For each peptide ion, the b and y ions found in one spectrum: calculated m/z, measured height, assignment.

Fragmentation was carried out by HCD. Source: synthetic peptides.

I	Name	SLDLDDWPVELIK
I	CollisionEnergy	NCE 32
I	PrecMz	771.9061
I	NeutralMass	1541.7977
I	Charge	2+
147.113[14.8] y1+
201.123[82.9] b2+
260.197[11.3] y2+
316.150[100.0] b3+
373.281[15.6] y3+
429.234[5.3] b4+
442.766[0.6] y7++
502.324[15.3] y4+
544.261[4.9] b5+
601.392[2.9] y5+
659.288[3.7] b6+
698.445[81.0] y6+
845.368[3.0] b7+
884.524[38.8] y7+
942.420[1.1] b8+
999.551[24.0] y8+
1114.578[43.8] y9+
1227.662[15.6] y10+
1342.689[27.1] y11+
END

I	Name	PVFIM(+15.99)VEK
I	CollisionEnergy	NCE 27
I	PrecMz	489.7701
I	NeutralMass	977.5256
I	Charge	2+
147.113[5.1] y1+
197.128[41.7] b2+
276.155[2.9] y2+
344.197[8.1] b3+
375.224[4.1] y3+
391.709[1.1] y6++
441.244[0.5] y7++
457.281[1.7] b4+
522.259[8.3] y4+
604.316[3.6] b5+
635.343[13.5] y5+
703.385[2.5] b6+
782.412[100.0] y6+
832.427[2.2] b7+
881.480[27.3] y7+
END

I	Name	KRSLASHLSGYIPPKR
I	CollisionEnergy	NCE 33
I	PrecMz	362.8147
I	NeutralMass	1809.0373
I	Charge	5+
175.119[100.0] y1+
186.124[1.9] b5+++
249.163[21.4] y4++
303.214[10.2] y2+
344.206[5.6] y9+++
372.235[1.4] b3+
390.727[18.6] b7++
400.267[50.7] y3+
415.748[2.9] y7++
447.269[7.9] b8++
459.264[4.2] y8++
490.785[4.5] b9++
497.319[57.4] y4+
515.806[53.0] y9++
519.296[16.6] b10++
600.828[3.4] b11++
610.404[2.7] y5+
763.428[3.7] y14++
780.448[2.3] b7+
END

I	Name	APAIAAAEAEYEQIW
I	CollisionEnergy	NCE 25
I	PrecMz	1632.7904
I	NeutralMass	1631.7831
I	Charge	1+
169.097[2.3] b2+
240.134[3.0] b3+
353.218[17.3] b4+
424.255[24.0] b5+
446.240[1.9] y3+
495.293[37.7] b6+
566.330[32.8] b7+
695.372[84.8] b8+
766.409[57.1] b9+
895.452[100.0] b10+
938.425[2.5] y7+
1058.515[71.4] b11+
1067.468[3.1] y8+
1138.505[3.0] y9+
1187.558[64.9] b12+
1209.542[2.6] y10+
1280.579[2.5] y11+
1315.616[93.8] b13+
1393.663[2.0] y12+
1428.701[84.0] b14+
END

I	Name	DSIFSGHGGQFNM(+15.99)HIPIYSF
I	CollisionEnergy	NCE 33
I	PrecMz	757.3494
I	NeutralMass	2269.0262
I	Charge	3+
166.086[100.0] y1+
203.066[7.7] b2+
253.118[67.4] y2+
316.150[8.9] b3+
416.182[4.0] y3+
624.276[4.3] b12++
626.318[5.7] y5+
642.808[1.8] y10++
697.793[5.2] b13++
744.331[11.1] b7+
766.323[43.5] b14++
801.353[3.3] b8+
822.865[26.4] b15++
871.391[6.2] b16++
927.933[11.6] b17++
986.433[3.1] b10+
1247.544[3.1] b12+
1394.579[4.1] b13+
END

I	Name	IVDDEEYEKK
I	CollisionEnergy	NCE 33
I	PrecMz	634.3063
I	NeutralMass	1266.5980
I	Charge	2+
147.113[5.5] y1+
213.160[26.5] b2+
275.208[16.9] y2+
328.187[4.7] b3+
404.250[6.7] y3+
413.203[1.1] y6++
443.214[2.0] b4+
470.717[3.6] y7++
528.230[11.2] y8++
567.314[11.9] y4+
572.256[0.8] b5+
577.764[19.1] y9++
696.356[7.9] y5+
701.299[0.8] b6+
825.399[13.3] y6+
864.362[0.4] b7+
940.426[17.5] y7+
993.405[0.4] b8+
1055.453[100.0] y8+
1154.521[25.0] y9+
END

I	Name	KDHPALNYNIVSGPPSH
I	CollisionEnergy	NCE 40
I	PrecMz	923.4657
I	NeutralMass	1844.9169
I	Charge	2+
156.077[100.0] y1+
243.109[33.4] y2+
244.129[10.7] b2+
340.162[34.8] y3+
381.188[25.0] b3+
437.214[78.7] y4+
478.241[2.4] b4+
494.236[23.8] y5+
527.259[3.9] b9++
549.278[3.0] b5+
581.268[30.5] y6+
662.362[6.2] b6+
680.336[9.8] y7+
776.405[5.7] b7+
793.420[2.4] y8+
859.418[14.6] y16++
939.468[4.3] b8+
1053.511[8.6] b9+
END

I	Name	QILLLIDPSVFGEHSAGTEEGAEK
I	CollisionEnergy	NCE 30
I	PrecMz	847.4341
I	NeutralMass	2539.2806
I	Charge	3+
147.113[26.4] y1+
242.150[34.3] b2+
355.234[26.3] b3+
404.214[7.2] y4+
468.318[6.6] b4+
724.818[20.1] y14++
820.368[9.5] y8+
866.395[100.0] y17++
923.908[22.7] y18++
978.437[8.9] y10+
980.450[24.9] y19++
1036.992[10.8] y20++
1093.534[9.8] y21++
1115.496[9.1] y11+
1301.560[11.1] y13+
1448.629[18.9] y14+
END

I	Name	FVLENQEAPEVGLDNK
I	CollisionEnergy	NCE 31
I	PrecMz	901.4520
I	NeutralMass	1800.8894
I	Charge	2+
147.113[5.1] y1+
247.144[43.6] b2+
261.156[14.2] y2+
360.228[8.8] b3+
376.183[10.1] y3+
489.267[10.0] y4+
489.271[10.0] b4+
546.288[30.1] y5+
603.314[3.1] b5+
645.357[17.7] y6+
731.372[2.7] b6+
774.399[4.0] y7+
871.452[100.0] y8+
942.489[28.1] y9+
1071.532[15.0] y10+
1199.590[4.4] y11+
1313.633[9.3] y12+
1313.637[9.3] b12+
1442.676[6.0] y13+
1555.760[3.0] y14+
END

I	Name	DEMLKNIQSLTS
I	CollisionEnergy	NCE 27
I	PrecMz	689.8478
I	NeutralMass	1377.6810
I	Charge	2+
106.050[26.1] y1+
207.098[99.4] y2+
245.077[80.9] b2+
320.182[8.1] y3+
376.117[27.6] b3+
407.214[7.7] y4+
486.745[17.6] b8++
489.201[18.5] b4+
530.261[32.7] b9++
535.272[9.1] y5+
567.813[9.4] y10++
586.803[8.7] b10++
637.326[100.0] b11++
731.339[10.5] b6+
844.423[28.0] b7+
890.494[11.2] y8+
972.482[31.5] b8+
1059.514[32.4] b9+
1172.598[28.4] b10+
END

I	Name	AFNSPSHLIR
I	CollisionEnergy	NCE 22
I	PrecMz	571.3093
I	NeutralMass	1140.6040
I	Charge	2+
175.119[20.4] y1+
219.113[34.7] b2+
288.203[10.0] y2+
333.156[22.5] b3+
361.719[9.1] y6++
401.287[7.8] y3+
405.235[14.5] y7++
420.188[31.7] b4+
462.257[87.5] y8++
535.791[29.2] y9++
538.346[7.1] y4+
604.273[1.4] b6+
625.378[6.2] y5+
722.431[100.0] y6+
741.331[4.8] b7+
809.463[40.8] y7+
854.416[8.5] b8+
923.506[48.4] y8+
967.500[15.8] b9+
END

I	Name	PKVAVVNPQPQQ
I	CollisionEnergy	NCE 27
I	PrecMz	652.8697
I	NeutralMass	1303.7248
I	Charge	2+
147.076[10.8] y1+
226.155[6.1] b2+
275.135[4.8] y2+
325.223[4.8] b3+
354.724[0.4] b7++
372.188[100.0] y3+
396.261[5.2] b4+
403.250[0.6] b8++
467.279[3.6] b9++
495.329[16.0] b5+
500.246[2.5] y4+
515.806[1.6] b10++
579.835[6.2] b11++
594.397[29.7] b6+
597.299[20.2] y5+
708.440[22.8] b7+
711.342[15.7] y6+
805.493[1.9] b8+
810.410[2.2] y7+
909.479[0.9] y8+
933.552[42.9] b9+
980.516[0.8] y9+
1030.604[1.4] b10+
1079.584[0.6] y10+
1158.663[6.0] b11+
1207.679[0.3] y11+
END

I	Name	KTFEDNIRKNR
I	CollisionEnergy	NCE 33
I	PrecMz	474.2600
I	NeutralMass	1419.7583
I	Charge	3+
175.119[15.9] y1+
287.183[1.2] y4++
289.162[2.3] y2+
400.746[23.8] y6++
417.257[3.1] y3+
458.260[11.4] y7++
522.781[8.5] y8++
596.315[62.6] y9++
646.839[100.0] y10++
848.415[1.9] b7+
END

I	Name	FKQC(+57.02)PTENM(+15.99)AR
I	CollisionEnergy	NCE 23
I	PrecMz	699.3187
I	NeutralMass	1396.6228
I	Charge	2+
276.171[68.8] b2+
404.229[38.4] b3+
507.234[18.2] y4+
561.737[68.1] y9++
564.260[31.9] b4+
625.784[18.2] y10++
834.377[100.0] y7+
891.403[16.4] b7+
994.408[68.2] y8+
1122.467[72.7] y9+
END